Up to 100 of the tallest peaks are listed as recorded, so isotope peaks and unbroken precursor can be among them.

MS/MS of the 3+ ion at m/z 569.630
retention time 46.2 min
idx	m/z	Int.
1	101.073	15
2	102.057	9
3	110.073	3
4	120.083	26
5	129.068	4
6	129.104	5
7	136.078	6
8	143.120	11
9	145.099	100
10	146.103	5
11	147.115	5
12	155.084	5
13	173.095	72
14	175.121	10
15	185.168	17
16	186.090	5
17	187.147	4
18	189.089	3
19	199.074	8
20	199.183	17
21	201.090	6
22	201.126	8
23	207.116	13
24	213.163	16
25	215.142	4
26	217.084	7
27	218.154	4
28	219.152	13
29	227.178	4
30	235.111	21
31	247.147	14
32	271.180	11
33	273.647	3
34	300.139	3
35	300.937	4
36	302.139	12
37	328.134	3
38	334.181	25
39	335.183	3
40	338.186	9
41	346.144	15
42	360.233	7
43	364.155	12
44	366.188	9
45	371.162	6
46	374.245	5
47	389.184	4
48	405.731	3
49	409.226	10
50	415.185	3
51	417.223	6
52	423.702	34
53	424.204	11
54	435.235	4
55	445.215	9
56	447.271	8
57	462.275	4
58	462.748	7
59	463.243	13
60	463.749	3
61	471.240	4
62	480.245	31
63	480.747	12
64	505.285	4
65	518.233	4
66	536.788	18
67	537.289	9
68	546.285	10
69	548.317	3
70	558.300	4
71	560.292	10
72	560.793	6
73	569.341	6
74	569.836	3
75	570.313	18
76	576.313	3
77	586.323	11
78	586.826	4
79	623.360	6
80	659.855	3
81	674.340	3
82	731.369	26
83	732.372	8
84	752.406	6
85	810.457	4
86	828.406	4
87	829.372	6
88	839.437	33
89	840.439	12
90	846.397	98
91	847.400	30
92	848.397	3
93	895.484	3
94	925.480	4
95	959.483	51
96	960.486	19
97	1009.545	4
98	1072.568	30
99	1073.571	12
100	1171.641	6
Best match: TAESFVLIN(+0.98)GQHAYR (99%)
PTMs: deamidation on N9 | Chemical formula: C76H115N21O24 | Share of listed intensity explained: 78% | Bonds covered: 13 of 14 | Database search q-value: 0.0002 | Stretches of unproven order: T1-A2
Peak labels: a2 145.10; y7 846.40; b2 173.10; y8 959.48; y7++ 423.70; y8++ 480.25; y7 isotope 847.40; y9 1072.57; F immonium 120.08; y6 731.37; internal-SFV 334.18; internal-SF 235.11; y8 isotope 960.49; y9++ 536.79; internal-LI-CO 199.18; internal-VL-CO 185.17; internal-VL 213.16; Q immonium 101.07; internal-ESF-H2O 346.14; internal-FV 247.15; internal-SF-CO 207.12; internal-FV-CO 219.15; y9 isotope 1073.57; y8++ isotope 480.75; b3 302.14; internal-ESF 364.16; y10++ 586.32; y7++ isotope 424.20; y4 546.29; y3 409.23; y1 175.12; E immonium 102.06; y2 338.19; y9++ isotope 537.29; y6++ 366.19; y6 isotope 732.37; internal-ES-H2O 199.07; internal-FVL 360.23; internal-ES 217.08; internal-AE 201.09; Y immonium 136.08; y10 1171.64; b4-H2O 371.16; y7-NH3 829.37; b2-H2O 155.08; a2 isotope 146.10; internal-GQ 186.09; internal-LI 227.18; y10++ isotope 586.83; b5-H2O 518.23; y7-NH3++ 415.19; y7 2nd isotope 848.40; internal-ES-CO 189.09; y4++ 273.65; internal-SFV isotope 335.18; y5 674.34; y11++ 659.86; H immonium 110.07

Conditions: Digested with trypsin. Acquisition details: instrument Q Exactive HF-X, fragmentation HCD.